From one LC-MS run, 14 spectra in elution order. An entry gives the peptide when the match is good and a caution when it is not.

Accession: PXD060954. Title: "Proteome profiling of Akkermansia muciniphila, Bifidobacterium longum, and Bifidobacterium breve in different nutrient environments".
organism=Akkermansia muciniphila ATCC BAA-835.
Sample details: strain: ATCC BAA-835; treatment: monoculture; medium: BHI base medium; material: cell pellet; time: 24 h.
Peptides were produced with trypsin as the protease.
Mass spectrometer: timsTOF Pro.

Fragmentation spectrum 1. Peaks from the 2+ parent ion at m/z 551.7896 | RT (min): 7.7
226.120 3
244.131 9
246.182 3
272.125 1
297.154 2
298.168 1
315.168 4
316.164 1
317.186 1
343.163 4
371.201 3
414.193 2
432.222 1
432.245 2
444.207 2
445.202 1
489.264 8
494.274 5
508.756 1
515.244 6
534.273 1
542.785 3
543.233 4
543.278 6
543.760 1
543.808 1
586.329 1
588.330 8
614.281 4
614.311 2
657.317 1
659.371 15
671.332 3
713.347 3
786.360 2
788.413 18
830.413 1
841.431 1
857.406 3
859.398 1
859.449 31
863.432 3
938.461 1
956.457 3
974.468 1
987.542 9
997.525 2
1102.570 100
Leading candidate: DKAEAVGDAVK
P(correct): 99%
Other contenders: -
Modified residues: none
Formula: C46H79N13O18
Species: Akkermansia muciniphila
Annotated peaks:
226.120 3 b2-H2O
244.131 9 b2
246.182 3 y2
272.125 1 int(AEA)
297.154 2 b3-H2O
298.168 1 ?
315.168 4 b3
316.164 1 ?
317.186 1 ?
343.163 4 ?
371.201 3 ?
414.193 2 ?
432.222 1 ?
432.245 2 y4
444.207 2 b4
445.202 1 ?
489.264 8 y5
494.274 5 y10++
508.756 1 ?
515.244 6 b5
534.273 1 ?
542.785 3 prec-H2O++
543.233 4 ?
543.278 6 prec-NH3++
543.760 1 ?
543.808 1 ?
586.329 1 ?
588.330 8 y6
614.281 4 ?
614.311 2 b6
657.317 1 ?
659.371 15 y7
671.332 3 b7
713.347 3 ?
786.360 2 b8
788.413 18 y8
830.413 1 ?
841.431 1 y9-H2O
857.406 3 b9
859.398 1 ?
859.449 31 y9
863.432 3 ?
938.461 1 b10-H2O
956.457 3 b10
974.468 1 ?
987.542 9 y10
997.525 2 ?
1102.570 100 prec

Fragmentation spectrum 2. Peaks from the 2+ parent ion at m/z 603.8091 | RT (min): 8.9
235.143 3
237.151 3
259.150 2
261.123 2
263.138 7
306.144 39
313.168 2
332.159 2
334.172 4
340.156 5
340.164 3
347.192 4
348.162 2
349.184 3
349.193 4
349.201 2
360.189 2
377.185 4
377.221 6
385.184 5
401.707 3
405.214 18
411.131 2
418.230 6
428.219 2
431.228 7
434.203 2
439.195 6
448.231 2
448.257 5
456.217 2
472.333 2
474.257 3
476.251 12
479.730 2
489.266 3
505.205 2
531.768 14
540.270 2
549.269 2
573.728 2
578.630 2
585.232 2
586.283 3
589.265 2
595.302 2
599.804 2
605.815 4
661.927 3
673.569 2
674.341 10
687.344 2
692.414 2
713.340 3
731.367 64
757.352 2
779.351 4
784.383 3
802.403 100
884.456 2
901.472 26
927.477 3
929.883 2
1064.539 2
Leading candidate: AAYVAGANAAAEK
P(correct): 99%
Other contenders: -
Modified residues: none
Formula: C52H83N15O18
Species: Akkermansia muciniphila
Annotated peaks:
235.143 3 int(YV-CO)
237.151 3 ?
259.150 2 ?
261.123 2 ?
263.138 7 int(YV)
306.144 39 b3
313.168 2 ?
332.159 2 ?
334.172 4 ?
340.156 5 ?
340.164 3 ?
347.192 4 y3
348.162 2 ?
349.184 3 ?
349.193 4 ?
349.201 2 ?
360.189 2 ?
377.185 4 ?
377.221 6 a4
385.184 5 ?
401.707 3 y9++
405.214 18 b4
411.131 2 ?
418.230 6 y4
428.219 2 ?
431.228 7 ?
434.203 2 ?
439.195 6 ?
448.231 2 ?
448.257 5 a5
456.217 2 ?
472.333 2 ?
474.257 3 ?
476.251 12 b5
479.730 2 ?
489.266 3 y5
505.205 2 ?
531.768 14 ?
540.270 2 ?
549.269 2 ?
573.728 2 ?
578.630 2 ?
585.232 2 ?
586.283 3 y6-NH3
589.265 2 ?
595.302 2 prec-NH3++
599.804 2 ?
605.815 4 ?
661.927 3 ?
673.569 2 ?
674.341 10 y7
687.344 2 ?
692.414 2 ?
713.340 3 ?
731.367 64 y8
757.352 2 ?
779.351 4 ?
784.383 3 y9-H2O
802.403 100 y9
884.456 2 y10-NH3
901.472 26 y10
927.477 3 ?
929.883 2 ?
1064.539 2 y11

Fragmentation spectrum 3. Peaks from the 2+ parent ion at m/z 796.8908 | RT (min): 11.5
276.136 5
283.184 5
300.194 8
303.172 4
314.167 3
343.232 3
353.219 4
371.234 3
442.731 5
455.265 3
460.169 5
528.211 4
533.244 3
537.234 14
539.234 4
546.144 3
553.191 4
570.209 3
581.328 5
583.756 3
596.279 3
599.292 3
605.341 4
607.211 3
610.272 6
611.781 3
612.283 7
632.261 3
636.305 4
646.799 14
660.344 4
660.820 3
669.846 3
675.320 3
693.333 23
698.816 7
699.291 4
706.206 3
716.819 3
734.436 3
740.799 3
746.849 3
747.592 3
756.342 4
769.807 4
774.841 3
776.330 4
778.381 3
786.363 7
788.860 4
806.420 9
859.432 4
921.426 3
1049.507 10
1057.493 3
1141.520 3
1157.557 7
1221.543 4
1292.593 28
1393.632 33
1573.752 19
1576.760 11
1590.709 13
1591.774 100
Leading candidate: VVTAN(deam)GDQLGVM(ox)NTR as its M+1 isotope
P(correct): 90%
Other contenders: -
Modified residues: deamidation on N5 and oxidation on M12
Formula: C64H110N20O25S
Species: Akkermansia muciniphila
Annotated peaks:
276.136 5 ?
283.184 5 ?
300.194 8 b3
303.172 4 ?
314.167 3 ?
343.232 3 a4
353.219 4 b4-H2O
371.234 3 b4
442.731 5 ?
455.265 3 ?
460.169 5 ?
528.211 4 ?
533.244 3 ?
537.234 14 y4
539.234 4 ?
546.144 3 ?
553.191 4 ?
570.209 3 ?
581.328 5 ?
583.756 3 ?
596.279 3 ?
599.292 3 ?
605.341 4 ?
607.211 3 ?
610.272 6 ?
611.781 3 ?
612.283 7 ?
632.261 3 ?
636.305 4 y5
646.799 14 y12++
660.344 4 ?
660.820 3 ?
669.846 3 ?
675.320 3 y6-H2O
693.333 23 y6
698.816 7 ?
699.291 4 ?
706.206 3 ?
716.819 3 ?
734.436 3 ?
740.799 3 ?
746.849 3 y14++
747.592 3 ?
756.342 4 ?
769.807 4 ?
774.841 3 ?
776.330 4 ?
778.381 3 ?
786.363 7 b8
788.860 4 ?
806.420 9 y7
859.432 4 ?
921.426 3 ?
1049.507 10 y9
1057.493 3 ?
1141.520 3 ?
1157.557 7 y11-CH4SO
1221.543 4 y11
1292.593 28 y12
1393.632 33 y13
1573.752 19 ?
1576.760 11 ?
1590.709 13 ?
1591.774 100 prec

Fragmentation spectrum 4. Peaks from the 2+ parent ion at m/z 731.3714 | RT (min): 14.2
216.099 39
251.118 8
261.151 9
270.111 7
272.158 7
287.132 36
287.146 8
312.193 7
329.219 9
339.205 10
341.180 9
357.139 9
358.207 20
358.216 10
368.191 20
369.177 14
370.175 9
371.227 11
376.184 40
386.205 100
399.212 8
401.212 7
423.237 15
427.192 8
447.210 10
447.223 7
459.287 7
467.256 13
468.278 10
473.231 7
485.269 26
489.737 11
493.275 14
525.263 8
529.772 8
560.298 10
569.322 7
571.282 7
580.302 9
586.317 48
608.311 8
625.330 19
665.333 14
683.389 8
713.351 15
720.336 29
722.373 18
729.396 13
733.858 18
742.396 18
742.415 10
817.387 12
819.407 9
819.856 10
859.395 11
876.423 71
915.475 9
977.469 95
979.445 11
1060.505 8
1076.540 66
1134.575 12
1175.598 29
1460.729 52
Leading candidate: NTAVVTGVC(cam)LAN(deam)NK
P(correct): 65%
Other contenders: NTAVVTGVC(cam)LANN(deam)K [35%]
These differ only in where the modification sits.
Species: Akkermansia muciniphila
Annotated peaks under the best match:
216.099 39 b2
251.118 8 ?
261.151 9 y2
270.111 7 b3-NH3
272.158 7 int(TAV)
287.132 36 b3
287.146 8 ?
312.193 7 ?
329.219 9 ?
339.205 10 ?
341.180 9 ?
357.139 9 ?
358.207 20 a4
358.216 10 ?
368.191 20 b4-H2O
369.177 14 b4-NH3
370.175 9 ?
371.227 11 int(TAVV)
376.184 40 y3
386.205 100 b4
399.212 8 ?
401.212 7 ?
423.237 15 ?
427.192 8 ?
447.210 10 ?
447.223 7 y4
459.287 7 ?
467.256 13 b5-H2O
468.278 10 ?
473.231 7 ?
485.269 26 b5
489.737 11 ?
493.275 14 ?
525.263 8 ?
529.772 8 y10-H2O++
560.298 10 y5
569.322 7 ?
571.282 7 ?
580.302 9 ?
586.317 48 b6
608.311 8 ?
625.330 19 b7-H2O
665.333 14 y13-H2O++
683.389 8 ?
713.351 15 ?
720.336 29 y6
722.373 18 prec-H2O++
729.396 13 ?
733.858 18 ?
742.396 18 ?
742.415 10 b8
817.387 12 ?
819.407 9 y7
819.856 10 ?
859.395 11 y8-NH3
876.423 71 y8
915.475 9 ?
977.469 95 y9
979.445 11 ?
1060.505 8 ?
1076.540 66 y10
1134.575 12 ?
1175.598 29 y11
1460.729 52 ?

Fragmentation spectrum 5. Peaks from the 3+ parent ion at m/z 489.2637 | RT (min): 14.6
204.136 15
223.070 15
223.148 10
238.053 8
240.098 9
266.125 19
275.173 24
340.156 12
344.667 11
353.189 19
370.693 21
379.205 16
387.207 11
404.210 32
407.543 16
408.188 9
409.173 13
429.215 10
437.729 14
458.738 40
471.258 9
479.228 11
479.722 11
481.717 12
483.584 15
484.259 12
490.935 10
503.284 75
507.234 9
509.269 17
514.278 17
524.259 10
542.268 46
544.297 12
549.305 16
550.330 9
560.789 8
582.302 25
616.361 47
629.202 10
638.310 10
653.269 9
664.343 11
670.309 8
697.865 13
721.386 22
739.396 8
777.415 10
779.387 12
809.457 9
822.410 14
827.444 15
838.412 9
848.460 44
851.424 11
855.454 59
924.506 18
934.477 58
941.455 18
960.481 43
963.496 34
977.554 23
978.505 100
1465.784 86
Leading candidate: AHGLYPT(-h2o)QIVEAGK
P(correct): 85%
Other contenders: none of these [15%]
Modified residues: dehydration on T7
Formula: C67H104N18O19
Species: Akkermansia muciniphila
Annotated peaks:
204.136 15 y2
223.070 15 ?
223.148 10 ?
238.053 8 ?
240.098 9 ?
266.125 19 b3
275.173 24 y3
340.156 12 ?
344.667 11 ?
353.189 19 ?
370.693 21 ?
379.205 16 b4
387.207 11 ?
404.210 32 y4
407.543 16 ?
408.188 9 ?
409.173 13 ?
429.215 10 ?
437.729 14 ?
458.738 40 ?
471.258 9 ?
479.228 11 ?
479.722 11 ?
481.717 12 ?
483.584 15 prec-NH3+++
484.259 12 ?
490.935 10 ?
503.284 75 y5
507.234 9 ?
509.269 17 ?
514.278 17 ?
524.259 10 b5-H2O
542.268 46 b5
544.297 12 y10++
549.305 16 ?
550.330 9 ?
560.789 8 ?
582.302 25 ?
616.361 47 y6
629.202 10 ?
638.310 10 ?
653.269 9 ?
664.343 11 ?
670.309 8 ?
697.865 13 y13++
721.386 22 ?
739.396 8 ?
777.415 10 ?
779.387 12 ?
809.457 9 y8-H2O
822.410 14 ?
827.444 15 y8
838.412 9 ?
848.460 44 ?
851.424 11 ?
855.454 59 ?
924.506 18 y9
934.477 58 ?
941.455 18 ?
960.481 43 ?
963.496 34 b9
977.554 23 ?
978.505 100 ?
1465.784 86 ?

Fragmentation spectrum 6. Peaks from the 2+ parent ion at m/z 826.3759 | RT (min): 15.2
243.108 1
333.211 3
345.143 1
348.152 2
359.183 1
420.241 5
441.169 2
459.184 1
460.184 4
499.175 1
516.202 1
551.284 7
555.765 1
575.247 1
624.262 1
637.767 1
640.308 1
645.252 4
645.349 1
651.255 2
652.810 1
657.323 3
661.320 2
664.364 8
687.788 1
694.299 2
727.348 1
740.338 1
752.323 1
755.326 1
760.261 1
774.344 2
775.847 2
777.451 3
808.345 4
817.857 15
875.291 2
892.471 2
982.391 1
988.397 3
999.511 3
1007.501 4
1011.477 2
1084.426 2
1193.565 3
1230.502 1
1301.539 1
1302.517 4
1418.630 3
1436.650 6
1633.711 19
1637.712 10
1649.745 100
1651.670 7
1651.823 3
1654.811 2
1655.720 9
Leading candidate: NTDQGEN(deam)DIIMSVSK
P(correct): 75%
Other contenders: NTDQGEN(deam)DLIMSVSK [25%]
Leucine and isoleucine cannot be told apart here.
Annotated peaks under the best match:
243.108 1 ?
333.211 3 y3
345.143 1 ?
348.152 2 ?
359.183 1 ?
420.241 5 y4
441.169 2 b4-H2O
459.184 1 b4
460.184 4 ?
499.175 1 b5-NH3
516.202 1 b5
551.284 7 y5
555.765 1 ?
575.247 1 ?
624.262 1 ?
637.767 1 ?
640.308 1 ?
645.252 4 b6
645.349 1 ?
651.255 2 ?
652.810 1 y12-NH3++
657.323 3 ?
661.320 2 y12++
664.364 8 y6
687.788 1 ?
694.299 2 ?
727.348 1 ?
740.338 1 ?
752.323 1 ?
755.326 1 ?
760.261 1 b7
774.344 2 ?
775.847 2 ?
777.451 3 y7
808.345 4 ?
817.857 15 prec-NH3++
875.291 2 b8
892.471 2 y8
982.391 1 ?
988.397 3 b9
999.511 3 ?
1007.501 4 y9
1011.477 2 ?
1084.426 2 b10-NH3
1193.565 3 y11
1230.502 1 ?
1301.539 1 b12-H2O
1302.517 4 b12-NH3
1418.630 3 b13
1436.650 6 y13
1633.711 19 ?
1637.712 10 ?
1649.745 100 ?
1651.670 7 ?
1651.823 3 ?
1654.811 2 ?
1655.720 9 ?

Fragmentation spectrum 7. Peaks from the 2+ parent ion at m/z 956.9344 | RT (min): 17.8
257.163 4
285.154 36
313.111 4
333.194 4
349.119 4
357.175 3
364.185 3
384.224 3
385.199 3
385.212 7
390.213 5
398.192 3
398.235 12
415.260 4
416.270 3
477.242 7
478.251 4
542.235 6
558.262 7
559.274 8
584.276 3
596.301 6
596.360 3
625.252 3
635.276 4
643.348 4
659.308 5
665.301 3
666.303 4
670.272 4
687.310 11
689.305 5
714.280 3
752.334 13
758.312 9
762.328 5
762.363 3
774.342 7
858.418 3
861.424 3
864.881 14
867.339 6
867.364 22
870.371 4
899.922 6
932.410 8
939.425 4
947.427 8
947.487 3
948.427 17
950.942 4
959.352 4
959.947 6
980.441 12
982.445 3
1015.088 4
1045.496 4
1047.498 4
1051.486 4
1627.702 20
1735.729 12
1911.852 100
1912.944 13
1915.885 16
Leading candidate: NAVIC(cam)ESSAIDSGMSGWK as its M+1 isotope
P(correct): 99%
Other contenders: -
Modified residues: carbamidomethylation on C5
Formula: C79H126N22O29S2
Species: Akkermansia muciniphila
Annotated peaks:
257.163 4 a3
285.154 36 b3
313.111 4 ?
333.194 4 y2
349.119 4 ?
357.175 3 ?
364.185 3 ?
384.224 3 ?
385.199 3 ?
385.212 7 ?
390.213 5 y3
398.192 3 ?
398.235 12 b4
415.260 4 ?
416.270 3 ?
477.242 7 y4
478.251 4 ?
542.235 6 ?
558.262 7 b5
559.274 8 ?
584.276 3 ?
596.301 6 ?
596.360 3 ?
625.252 3 ?
635.276 4 ?
643.348 4 ?
659.308 5 ?
665.301 3 y6
666.303 4 y6 isotope
670.272 4 ?
687.310 11 b6
689.305 5 ?
714.280 3 ?
752.334 13 y7
758.312 9 ?
762.328 5 ?
762.363 3 ?
774.342 7 b7
858.418 3 ?
861.424 3 ?
864.881 14 ?
867.339 6 ?
867.364 22 y8
870.371 4 ?
899.922 6 ?
932.410 8 b9
939.425 4 ?
947.427 8 prec-H2O++
947.487 3 ?
948.427 17 ?
950.942 4 ?
959.352 4 ?
959.947 6 ?
980.441 12 y9
982.445 3 ?
1015.088 4 ?
1045.496 4 b10
1047.498 4 ?
1051.486 4 y10
1627.702 20 y15
1735.729 12 ?
1911.852 100 prec
1912.944 13 ?
1915.885 16 ?

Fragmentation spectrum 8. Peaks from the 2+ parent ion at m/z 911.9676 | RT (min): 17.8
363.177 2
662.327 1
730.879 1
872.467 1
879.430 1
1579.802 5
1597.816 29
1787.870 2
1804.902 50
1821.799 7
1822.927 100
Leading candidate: QPHPYASVAPISEAVEK
P(correct): 90%
Other contenders: -
Modified residues: none
Formula: C82H127N21O26
Species: Akkermansia muciniphila
Annotated peaks:
363.177 2 b3
662.327 1 y6
730.879 1 y14++
872.467 1 y8
879.430 1 ?
1579.802 5 y15-H2O
1597.816 29 y15
1787.870 2 ?
1804.902 50 ?
1821.799 7 ?
1822.927 100 prec

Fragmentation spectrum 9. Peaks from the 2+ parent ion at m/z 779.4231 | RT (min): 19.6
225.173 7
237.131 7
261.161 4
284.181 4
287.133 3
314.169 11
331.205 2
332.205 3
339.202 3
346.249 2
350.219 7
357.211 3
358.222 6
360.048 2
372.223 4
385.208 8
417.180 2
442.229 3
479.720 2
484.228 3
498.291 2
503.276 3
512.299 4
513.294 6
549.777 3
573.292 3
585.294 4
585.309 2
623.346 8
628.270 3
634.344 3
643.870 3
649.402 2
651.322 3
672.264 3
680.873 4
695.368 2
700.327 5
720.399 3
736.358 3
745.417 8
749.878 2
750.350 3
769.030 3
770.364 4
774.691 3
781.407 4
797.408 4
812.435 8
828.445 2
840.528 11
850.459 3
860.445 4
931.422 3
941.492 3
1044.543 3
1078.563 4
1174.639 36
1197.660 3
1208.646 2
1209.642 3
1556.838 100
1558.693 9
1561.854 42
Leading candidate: HVIYAIDLVSDGVR as its M+1 isotope
P(correct): 40%
Other contenders: none of these [60%]
Annotated peaks:
225.173 7 ?
237.131 7 b2
261.161 4 ?
284.181 4 ?
287.133 3 ?
314.169 11 ?
331.205 2 y3
332.205 3 b3-H2O
339.202 3 ?
346.249 2 ?
350.219 7 b3
357.211 3 ?
358.222 6 ?
360.048 2 ?
372.223 4 ?
385.208 8 ?
417.180 2 ?
442.229 3 ?
479.720 2 ?
484.228 3 ?
498.291 2 ?
503.276 3 ?
512.299 4 ?
513.294 6 ?
549.777 3 ?
573.292 3 ?
585.294 4 ?
585.309 2 ?
623.346 8 ?
628.270 3 ?
634.344 3 ?
643.870 3 ?
649.402 2 ?
651.322 3 ?
672.264 3 ?
680.873 4 ?
695.368 2 ?
700.327 5 ?
720.399 3 ?
736.358 3 ?
745.417 8 y7
749.878 2 ?
750.350 3 ?
769.030 3 ?
770.364 4 ?
774.691 3 ?
781.407 4 ?
797.408 4 ?
812.435 8 b7
828.445 2 ?
840.528 11 ?
850.459 3 ?
860.445 4 y8
931.422 3 ?
941.492 3 ?
1044.543 3 ?
1078.563 4 ?
1174.639 36 ?
1197.660 3 ?
1208.646 2 b11-H2O
1209.642 3 b11-H2O isotope
1556.838 100 prec
1558.693 9 ?
1561.854 42 ?

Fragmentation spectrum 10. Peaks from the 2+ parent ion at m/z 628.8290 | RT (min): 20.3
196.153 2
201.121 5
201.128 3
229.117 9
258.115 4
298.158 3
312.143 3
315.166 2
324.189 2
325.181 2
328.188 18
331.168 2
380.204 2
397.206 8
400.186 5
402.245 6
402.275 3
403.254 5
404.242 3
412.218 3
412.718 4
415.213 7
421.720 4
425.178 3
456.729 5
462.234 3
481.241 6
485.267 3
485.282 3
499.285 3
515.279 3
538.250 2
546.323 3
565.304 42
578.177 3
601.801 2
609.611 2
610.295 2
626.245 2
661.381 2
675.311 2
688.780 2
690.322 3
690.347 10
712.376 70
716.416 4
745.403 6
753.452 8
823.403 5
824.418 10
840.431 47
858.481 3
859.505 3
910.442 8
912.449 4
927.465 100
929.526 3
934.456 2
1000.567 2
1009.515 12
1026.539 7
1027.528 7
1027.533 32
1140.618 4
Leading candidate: DIVSQFYNIR as its M+2 isotope
P(correct): 99%
Other contenders: -
Modified residues: none
Formula: C57H87N15O17
Species: Akkermansia muciniphila
Annotated peaks:
196.153 2 ?
201.121 5 a2
201.128 3 ?
229.117 9 b2
258.115 4 ?
298.158 3 ?
312.143 3 ?
315.166 2 int(VSQ)
324.189 2 ?
325.181 2 ?
328.188 18 b3
331.168 2 ?
380.204 2 ?
397.206 8 b4-H2O
400.186 5 ?
402.245 6 y3
402.275 3 ?
403.254 5 ?
404.242 3 ?
412.218 3 ?
412.718 4 ?
415.213 7 b4
421.720 4 ?
425.178 3 int(FYN)
456.729 5 ?
462.234 3 int(VSQF)
481.241 6 ?
485.267 3 ?
485.282 3 ?
499.285 3 ?
515.279 3 ?
538.250 2 ?
546.323 3 ?
565.304 42 y4
578.177 3 ?
601.801 2 ?
609.611 2 ?
610.295 2 ?
626.245 2 ?
661.381 2 ?
675.311 2 ?
688.780 2 ?
690.322 3 ?
690.347 10 b6
712.376 70 y5
716.416 4 ?
745.403 6 ?
753.452 8 ?
823.403 5 y6-NH3
824.418 10 ?
840.431 47 y6
858.481 3 ?
859.505 3 ?
910.442 8 y7-NH3
912.449 4 ?
927.465 100 y7
929.526 3 ?
934.456 2 ?
1000.567 2 ?
1009.515 12 y8-NH3
1026.539 7 y8
1027.528 7 ?
1027.533 32 ?
1140.618 4 ?

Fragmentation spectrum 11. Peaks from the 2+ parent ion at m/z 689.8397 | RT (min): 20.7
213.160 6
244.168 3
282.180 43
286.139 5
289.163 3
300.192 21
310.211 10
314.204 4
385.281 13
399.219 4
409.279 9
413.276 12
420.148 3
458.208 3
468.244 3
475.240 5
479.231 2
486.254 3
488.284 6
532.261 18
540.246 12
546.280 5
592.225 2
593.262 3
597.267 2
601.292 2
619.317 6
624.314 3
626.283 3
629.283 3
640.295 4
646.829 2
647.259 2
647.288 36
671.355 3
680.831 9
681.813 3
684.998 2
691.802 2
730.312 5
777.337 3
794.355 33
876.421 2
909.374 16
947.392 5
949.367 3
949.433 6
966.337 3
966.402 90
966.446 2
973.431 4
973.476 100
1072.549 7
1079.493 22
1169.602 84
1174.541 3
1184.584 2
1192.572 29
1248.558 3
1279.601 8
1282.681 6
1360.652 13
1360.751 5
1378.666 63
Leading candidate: VSLIGDFN(deam)GWNR
P(correct): 99%
Other contenders: -
Modified residues: deamidation on N8
Formula: C62H91N17O19
Species: Akkermansia muciniphila
Annotated peaks:
213.160 6 ?
244.168 3 ?
282.180 43 b3-H2O
286.139 5 int(IGD)
289.163 3 y2
300.192 21 b3
310.211 10 ?
314.204 4 int(SLI)
385.281 13 a4
399.219 4 ?
409.279 9 ?
413.276 12 b4
420.148 3 ?
458.208 3 y3-NH3
468.244 3 ?
475.240 5 y3
479.231 2 ?
486.254 3 ?
488.284 6 ?
532.261 18 y4
540.246 12 y9++
546.280 5 ?
592.225 2 ?
593.262 3 ?
597.267 2 ?
601.292 2 ?
619.317 6 ?
624.314 3 ?
626.283 3 ?
629.283 3 ?
640.295 4 ?
646.829 2 ?
647.259 2 ?
647.288 36 y5
671.355 3 ?
680.831 9 prec-H2O++
681.813 3 ?
684.998 2 ?
691.802 2 ?
730.312 5 ?
777.337 3 y6-NH3
794.355 33 y6
876.421 2 ?
909.374 16 y7
947.392 5 ?
949.367 3 y8-NH3
949.433 6 ?
966.337 3 ?
966.402 90 y8
966.446 2 ?
973.431 4 ?
973.476 100 ?
1072.549 7 ?
1079.493 22 y9
1169.602 84 ?
1174.541 3 ?
1184.584 2 ?
1192.572 29 y10
1248.558 3 ?
1279.601 8 y11
1282.681 6 ?
1360.652 13 ?
1360.751 5 ?
1378.666 63 prec

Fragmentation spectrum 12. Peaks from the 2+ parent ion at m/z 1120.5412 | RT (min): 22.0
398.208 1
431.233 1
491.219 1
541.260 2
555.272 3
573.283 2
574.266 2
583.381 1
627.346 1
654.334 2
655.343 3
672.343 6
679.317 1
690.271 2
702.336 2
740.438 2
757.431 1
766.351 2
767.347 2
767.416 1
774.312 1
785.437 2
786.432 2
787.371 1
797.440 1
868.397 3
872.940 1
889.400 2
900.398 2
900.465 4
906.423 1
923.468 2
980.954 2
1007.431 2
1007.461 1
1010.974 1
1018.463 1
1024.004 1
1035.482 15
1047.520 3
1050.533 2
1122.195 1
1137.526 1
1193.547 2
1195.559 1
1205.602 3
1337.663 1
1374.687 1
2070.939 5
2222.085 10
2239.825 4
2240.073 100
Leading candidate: LLSDGSVLDFGTPATFQDNSR
P(correct): 99%
Other contenders: -
Modified residues: none
Formula: C97H150N26O35
Species: Akkermansia muciniphila
Annotated peaks:
398.208 1 ?
431.233 1 ?
491.219 1 y4
541.260 2 ?
555.272 3 b6-H2O
573.283 2 b6
574.266 2 ?
583.381 1 ?
627.346 1 ?
654.334 2 b7-H2O
655.343 3 ?
672.343 6 b7
679.317 1 ?
690.271 2 ?
702.336 2 ?
740.438 2 ?
757.431 1 ?
766.351 2 y6
767.347 2 ?
767.416 1 b8-H2O
774.312 1 ?
785.437 2 b8
786.432 2 ?
787.371 1 ?
797.440 1 ?
868.397 3 ?
872.940 1 ?
889.400 2 ?
900.398 2 ?
900.465 4 b9
906.423 1 y17++
923.468 2 ?
980.954 2 ?
1007.431 2 ?
1007.461 1 y19++
1010.974 1 ?
1018.463 1 y9-NH3
1024.004 1 ?
1035.482 15 y9
1047.520 3 b10
1050.533 2 ?
1122.195 1 ?
1137.526 1 ?
1193.547 2 y11
1195.559 1 ?
1205.602 3 b12
1337.663 1 ?
1374.687 1 ?
2070.939 5 ?
2222.085 10 ?
2239.825 4 ?
2240.073 100 prec

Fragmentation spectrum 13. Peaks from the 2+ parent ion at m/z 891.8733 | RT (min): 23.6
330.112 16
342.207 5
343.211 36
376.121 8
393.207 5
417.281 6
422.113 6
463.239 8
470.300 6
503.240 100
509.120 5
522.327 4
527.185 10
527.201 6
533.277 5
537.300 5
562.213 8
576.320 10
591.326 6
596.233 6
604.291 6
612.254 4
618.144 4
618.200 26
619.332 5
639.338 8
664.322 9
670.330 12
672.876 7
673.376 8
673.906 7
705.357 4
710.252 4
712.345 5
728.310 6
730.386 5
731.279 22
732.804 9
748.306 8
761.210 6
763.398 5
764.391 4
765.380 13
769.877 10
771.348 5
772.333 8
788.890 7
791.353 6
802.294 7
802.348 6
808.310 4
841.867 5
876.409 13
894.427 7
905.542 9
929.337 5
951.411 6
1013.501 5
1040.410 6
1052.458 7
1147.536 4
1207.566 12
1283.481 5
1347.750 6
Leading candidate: C(pyrocam)VSC(cam)QLC(cam)EFIC(cam)PAR
P(correct): 40%
Other contenders: none of these [60%]
Annotated peaks:
330.112 16 b3
342.207 5 ?
343.211 36 y3
376.121 8 ?
393.207 5 ?
417.281 6 ?
422.113 6 ?
463.239 8 ?
470.300 6 ?
503.240 100 y4
509.120 5 ?
522.327 4 ?
527.185 10 ?
527.201 6 ?
533.277 5 ?
537.300 5 ?
562.213 8 int(C(cam)QLC(cam))
576.320 10 ?
591.326 6 ?
596.233 6 ?
604.291 6 ?
612.254 4 ?
618.144 4 ?
618.200 26 b5
619.332 5 ?
639.338 8 ?
664.322 9 ?
670.330 12 ?
672.876 7 ?
673.376 8 ?
673.906 7 ?
705.357 4 ?
710.252 4 ?
712.345 5 ?
728.310 6 ?
730.386 5 ?
731.279 22 b6
732.804 9 ?
748.306 8 ?
761.210 6 ?
763.398 5 y6
764.391 4 ?
765.380 13 ?
769.877 10 ?
771.348 5 ?
772.333 8 ?
788.890 7 ?
791.353 6 ?
802.294 7 ?
802.348 6 ?
808.310 4 ?
841.867 5 ?
876.409 13 ?
894.427 7 ?
905.542 9 ?
929.337 5 ?
951.411 6 ?
1013.501 5 ?
1040.410 6 ?
1052.458 7 y8
1147.536 4 y9-H2O
1207.566 12 ?
1283.481 5 ?
1347.750 6 ?

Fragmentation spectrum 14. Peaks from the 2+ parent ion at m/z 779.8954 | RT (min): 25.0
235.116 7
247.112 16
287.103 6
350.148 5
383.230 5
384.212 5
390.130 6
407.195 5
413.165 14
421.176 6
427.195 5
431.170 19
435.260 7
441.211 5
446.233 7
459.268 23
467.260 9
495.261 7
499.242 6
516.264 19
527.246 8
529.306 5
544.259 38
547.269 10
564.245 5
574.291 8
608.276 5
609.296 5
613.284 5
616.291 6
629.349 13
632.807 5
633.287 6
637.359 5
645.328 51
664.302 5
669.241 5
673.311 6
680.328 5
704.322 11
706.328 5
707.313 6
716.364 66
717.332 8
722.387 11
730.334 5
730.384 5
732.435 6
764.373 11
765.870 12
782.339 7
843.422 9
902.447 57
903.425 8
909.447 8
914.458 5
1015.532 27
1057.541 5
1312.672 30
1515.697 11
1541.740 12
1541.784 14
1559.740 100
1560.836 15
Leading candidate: DLSDLLWAAN(deam)GINR
P(correct): 98%
Other contenders: -
Modified residues: deamidation on N10
Formula: C68H107N19O23
Species: Akkermansia muciniphila
Annotated peaks:
235.116 7 ?
247.112 16 ?
287.103 6 ?
350.148 5 ?
383.230 5 ?
384.212 5 ?
390.130 6 ?
407.195 5 ?
413.165 14 b4-H2O
421.176 6 ?
427.195 5 ?
431.170 19 b4
435.260 7 ?
441.211 5 ?
446.233 7 ?
459.268 23 y4
467.260 9 ?
495.261 7 ?
499.242 6 ?
516.264 19 a5
527.246 8 ?
529.306 5 ?
544.259 38 b5
547.269 10 ?
564.245 5 ?
574.291 8 y5
608.276 5 ?
609.296 5 ?
613.284 5 ?
616.291 6 ?
629.349 13 ?
632.807 5 ?
633.287 6 ?
637.359 5 ?
645.328 51 y6
664.302 5 ?
669.241 5 ?
673.311 6 ?
680.328 5 ?
704.322 11 ?
706.328 5 ?
707.313 6 ?
716.364 66 y7
717.332 8 ?
722.387 11 y13++
730.334 5 ?
730.384 5 ?
732.435 6 ?
764.373 11 ?
765.870 12 ?
782.339 7 ?
843.422 9 b7
902.447 57 y8
903.425 8 ?
909.447 8 ?
914.458 5 b8
1015.532 27 y9
1057.541 5 ?
1312.672 30 y12-H2O
1515.697 11 ?
1541.740 12 ?
1541.784 14 ?
1559.740 100 ?
1560.836 15 ?